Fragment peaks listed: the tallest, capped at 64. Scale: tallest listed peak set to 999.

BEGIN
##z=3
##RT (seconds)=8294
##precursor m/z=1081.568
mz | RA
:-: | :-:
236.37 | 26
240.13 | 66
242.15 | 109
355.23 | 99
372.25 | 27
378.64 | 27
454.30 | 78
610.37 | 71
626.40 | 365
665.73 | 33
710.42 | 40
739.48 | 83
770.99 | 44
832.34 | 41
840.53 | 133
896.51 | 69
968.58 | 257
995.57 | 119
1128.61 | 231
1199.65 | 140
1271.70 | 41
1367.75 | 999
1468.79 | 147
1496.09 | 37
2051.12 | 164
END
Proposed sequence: AAVLVQQWVSYADTELTPAAC(cam)GATLPALGLR
Probability: 90%
Calculated mass: 3241.6805 Da
Bond coverage: 14 of 30
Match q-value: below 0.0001
Observed mass: 3241.682 Da
Residues the ladder does not order: A1-V3, S10-L16, P18-A19, G22-A23, P26-R31
Fragment assignments:
- 240.13: internal PAA
- 242.15: b3
- 355.23: b4
- 454.30: b5
- 626.40: y6
- 710.42: b7
- 739.48: y7
- 840.53: y8
- 896.51: b8
- 968.58: y10
- 995.57: b9
- 1128.61: y11
- 1199.65: y12
- 1367.75: y14
- 1468.79: y15

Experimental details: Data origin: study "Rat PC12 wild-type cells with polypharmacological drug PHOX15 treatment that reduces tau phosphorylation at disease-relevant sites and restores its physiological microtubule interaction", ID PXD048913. The sample material stems from Rattus norvegicus. Protease: trypsin. MS used: Q Exactive.